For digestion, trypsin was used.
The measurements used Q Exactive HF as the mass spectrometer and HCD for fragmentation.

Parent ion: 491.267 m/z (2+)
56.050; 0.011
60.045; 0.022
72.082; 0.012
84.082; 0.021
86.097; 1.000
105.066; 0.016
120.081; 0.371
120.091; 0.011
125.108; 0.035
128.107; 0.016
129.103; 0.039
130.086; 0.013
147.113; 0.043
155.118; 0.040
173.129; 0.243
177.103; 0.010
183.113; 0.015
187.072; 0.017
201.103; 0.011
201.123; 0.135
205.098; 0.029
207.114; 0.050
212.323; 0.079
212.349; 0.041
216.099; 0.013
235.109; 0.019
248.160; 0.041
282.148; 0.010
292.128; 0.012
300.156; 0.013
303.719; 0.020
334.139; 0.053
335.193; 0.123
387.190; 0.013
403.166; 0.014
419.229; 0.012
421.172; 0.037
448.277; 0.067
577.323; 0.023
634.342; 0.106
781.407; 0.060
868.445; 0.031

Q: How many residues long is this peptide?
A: Length: 9 residues.

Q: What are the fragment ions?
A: 147.113 y1 +K; 248.160 y2 +T; 335.193 y3 +S; 448.277 y4 +I; 577.323 y5 +E; 634.342 y6 +G; 781.407 y7 +F; 868.445 y8 +S; 201.123 b2 +LS; 129.103 y1-H2O; 130.086 y1-NH3; 183.113 b2-H2O; 173.129 a2; 177.103 internal-FG-CO; 187.072 internal-GE; 205.098 internal-FG; 207.114 internal-SF-CO; 235.109 internal-SF; 292.128 internal-SFG; 300.156 internal-GEI; 334.139 internal-FGE; 387.190 internal-GEIS; 421.172 internal-SFGE; 60.045 Imm-S; 84.082 Imm-K-NH3; 86.097 Imm-L/I; 120.081 Imm-F

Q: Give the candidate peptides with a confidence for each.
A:
1) LSFGEISTK	confident

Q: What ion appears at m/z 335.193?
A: Assignment for m/z 335.193: y3, i.e. the last 3 residues (STK), charge 1+.

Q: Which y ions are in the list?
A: y1, y2, y3, y4, y5, y6, y7 and y8.

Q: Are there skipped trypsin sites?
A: No missed cleavages.